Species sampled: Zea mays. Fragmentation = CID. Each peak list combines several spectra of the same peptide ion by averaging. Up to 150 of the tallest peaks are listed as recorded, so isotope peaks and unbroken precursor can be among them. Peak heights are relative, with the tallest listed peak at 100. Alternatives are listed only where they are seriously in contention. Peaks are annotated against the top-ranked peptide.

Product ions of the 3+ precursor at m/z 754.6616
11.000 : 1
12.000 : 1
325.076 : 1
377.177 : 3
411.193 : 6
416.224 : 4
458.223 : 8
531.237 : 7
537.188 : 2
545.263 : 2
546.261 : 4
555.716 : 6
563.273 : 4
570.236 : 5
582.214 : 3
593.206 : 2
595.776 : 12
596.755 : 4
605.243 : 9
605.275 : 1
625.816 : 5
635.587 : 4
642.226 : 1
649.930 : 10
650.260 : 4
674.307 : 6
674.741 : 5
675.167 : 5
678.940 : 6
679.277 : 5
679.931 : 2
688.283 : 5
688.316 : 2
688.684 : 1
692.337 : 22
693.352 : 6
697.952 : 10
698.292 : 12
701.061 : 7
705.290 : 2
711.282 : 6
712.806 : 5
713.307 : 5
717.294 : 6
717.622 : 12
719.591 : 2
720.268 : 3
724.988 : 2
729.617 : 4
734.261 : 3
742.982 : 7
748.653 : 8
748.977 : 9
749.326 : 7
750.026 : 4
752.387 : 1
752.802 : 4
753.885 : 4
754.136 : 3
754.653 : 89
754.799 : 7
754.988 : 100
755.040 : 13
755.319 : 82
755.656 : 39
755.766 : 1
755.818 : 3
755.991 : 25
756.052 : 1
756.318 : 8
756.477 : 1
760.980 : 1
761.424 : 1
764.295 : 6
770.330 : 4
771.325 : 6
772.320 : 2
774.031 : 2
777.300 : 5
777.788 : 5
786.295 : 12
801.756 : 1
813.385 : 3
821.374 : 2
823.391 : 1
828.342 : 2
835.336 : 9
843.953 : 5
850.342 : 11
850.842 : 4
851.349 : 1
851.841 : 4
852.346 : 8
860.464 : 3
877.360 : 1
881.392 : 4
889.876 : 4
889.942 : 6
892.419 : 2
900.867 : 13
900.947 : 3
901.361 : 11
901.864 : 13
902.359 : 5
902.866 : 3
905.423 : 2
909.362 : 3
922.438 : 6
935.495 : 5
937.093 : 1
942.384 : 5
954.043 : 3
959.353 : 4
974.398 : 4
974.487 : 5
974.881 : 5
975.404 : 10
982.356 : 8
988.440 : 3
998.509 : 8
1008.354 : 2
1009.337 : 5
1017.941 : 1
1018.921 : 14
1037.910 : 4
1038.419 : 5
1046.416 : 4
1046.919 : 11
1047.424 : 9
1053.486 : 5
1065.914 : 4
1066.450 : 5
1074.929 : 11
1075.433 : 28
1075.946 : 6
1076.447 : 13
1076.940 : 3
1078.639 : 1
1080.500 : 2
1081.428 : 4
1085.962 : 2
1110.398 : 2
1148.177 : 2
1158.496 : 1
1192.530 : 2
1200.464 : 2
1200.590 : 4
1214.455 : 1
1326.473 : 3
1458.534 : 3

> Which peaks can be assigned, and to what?
458.22 is y4+, 692.34 is y6+, 821.37 is y7+, 411.19 is y7++, 922.44 is y8+, 1053.49 is y9+, 595.78 is y10++, 712.81 is y12++, 770.33 is y13++, 850.34 is y14++, 900.87 is y15++, 974.40 is y16++, 678.94 is y17+++, 1046.42 is y18++, 697.95 is y18+++, 1074.93 is y19++, 563.27 is b6+, 909.36 is b9+, 605.24 is b11++, 905.42 is y8-NH3+, 1037.91 is y18-NH3++, 1065.91 is y19-H2O++, 545.26 is b6-H2O+, 705.29 is b7-H2O+, 942.38 is b17-H2O++, 748.65 is precursor-H2O+++, 748.98 is precursor-NH3+++, 754.65 is precursor+++, 679.28 is y17+++ isotope, 693.35 is y6+ isotope, 698.29 is y18+++ isotope, 713.31 is y12++ isotope, 754.99 is precursor+++ isotope, 755.32 is precursor+++ 2nd isotope, 755.66 is precursor+++ 3rd isotope, 850.84 is y14++ isotope, 851.35 is y14++ 2nd isotope, 901.36 is y15++ isotope, 901.86 is y15++ 2nd isotope, 902.36 is y15++ 3rd isotope, 1038.42 is y18-NH3++ isotope, 1075.43 is y19++ isotope, 1075.95 is y19++ 2nd isotope, 1076.45 is y19++ 3rd isotope

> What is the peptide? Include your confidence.
LGGSFTC[Carbamidomethyl]DAYHMTEPHPEGR
Match probability: 0.99
Other possibilities: none